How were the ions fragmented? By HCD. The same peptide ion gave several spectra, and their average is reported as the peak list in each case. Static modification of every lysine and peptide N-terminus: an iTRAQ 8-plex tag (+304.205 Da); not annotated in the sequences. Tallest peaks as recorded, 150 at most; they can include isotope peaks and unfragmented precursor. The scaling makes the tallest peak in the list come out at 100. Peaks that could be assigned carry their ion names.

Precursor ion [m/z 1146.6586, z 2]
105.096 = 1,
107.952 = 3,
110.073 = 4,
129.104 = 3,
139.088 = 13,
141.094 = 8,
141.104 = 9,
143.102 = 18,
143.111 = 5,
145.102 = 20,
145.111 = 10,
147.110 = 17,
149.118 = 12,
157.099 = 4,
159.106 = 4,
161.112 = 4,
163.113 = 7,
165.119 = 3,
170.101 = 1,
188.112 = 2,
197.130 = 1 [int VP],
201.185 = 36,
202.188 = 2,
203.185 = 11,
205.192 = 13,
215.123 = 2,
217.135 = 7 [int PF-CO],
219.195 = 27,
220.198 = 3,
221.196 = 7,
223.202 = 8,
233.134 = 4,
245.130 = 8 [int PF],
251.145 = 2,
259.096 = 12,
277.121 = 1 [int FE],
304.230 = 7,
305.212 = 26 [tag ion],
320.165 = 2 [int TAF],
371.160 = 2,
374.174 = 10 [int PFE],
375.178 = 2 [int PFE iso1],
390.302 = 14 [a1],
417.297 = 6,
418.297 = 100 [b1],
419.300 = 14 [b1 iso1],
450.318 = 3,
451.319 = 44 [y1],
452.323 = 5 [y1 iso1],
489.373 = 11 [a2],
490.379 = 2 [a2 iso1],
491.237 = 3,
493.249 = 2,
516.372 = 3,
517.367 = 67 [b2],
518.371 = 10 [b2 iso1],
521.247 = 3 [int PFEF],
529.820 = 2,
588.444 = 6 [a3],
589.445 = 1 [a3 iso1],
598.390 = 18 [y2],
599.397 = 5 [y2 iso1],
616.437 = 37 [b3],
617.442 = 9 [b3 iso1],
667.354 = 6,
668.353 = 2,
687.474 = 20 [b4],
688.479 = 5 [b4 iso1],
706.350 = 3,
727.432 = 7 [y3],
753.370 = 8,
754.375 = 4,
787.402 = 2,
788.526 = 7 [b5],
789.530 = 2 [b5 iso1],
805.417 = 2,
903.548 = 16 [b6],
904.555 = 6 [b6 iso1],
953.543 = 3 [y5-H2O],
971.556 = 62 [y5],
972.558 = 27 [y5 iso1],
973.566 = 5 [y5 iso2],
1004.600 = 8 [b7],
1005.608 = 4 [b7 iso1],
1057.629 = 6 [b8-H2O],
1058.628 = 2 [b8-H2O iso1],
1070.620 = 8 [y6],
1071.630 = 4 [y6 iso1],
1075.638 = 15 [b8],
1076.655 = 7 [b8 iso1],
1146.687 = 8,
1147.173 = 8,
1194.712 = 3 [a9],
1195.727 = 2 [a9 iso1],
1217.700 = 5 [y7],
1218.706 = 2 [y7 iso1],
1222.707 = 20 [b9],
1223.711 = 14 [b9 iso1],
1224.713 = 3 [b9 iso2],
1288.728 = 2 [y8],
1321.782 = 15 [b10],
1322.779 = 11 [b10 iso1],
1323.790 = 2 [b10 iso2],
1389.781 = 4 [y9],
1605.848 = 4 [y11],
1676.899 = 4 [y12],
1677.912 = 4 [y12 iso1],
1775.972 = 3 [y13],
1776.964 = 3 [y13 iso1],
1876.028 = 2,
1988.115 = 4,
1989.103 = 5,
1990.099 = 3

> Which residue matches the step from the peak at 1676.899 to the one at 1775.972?
The step is 99.073; valine (V) has residue mass 99.068 and matches it.

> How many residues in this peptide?
Number of residues: 15.

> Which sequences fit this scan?
LVVATDTAFVPFEFK
Estimated confidence: 0.99

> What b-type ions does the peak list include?
b1, b2, b3, b4, b5, b6, b7, b8, b9 and b10.

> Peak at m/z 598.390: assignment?
m/z 598.390, ion y2, the last 2 residues (FK), charge 1+.

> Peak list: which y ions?
y1, y2, y3, y5, y6, y7, y8, y9, y11, y12 and y13.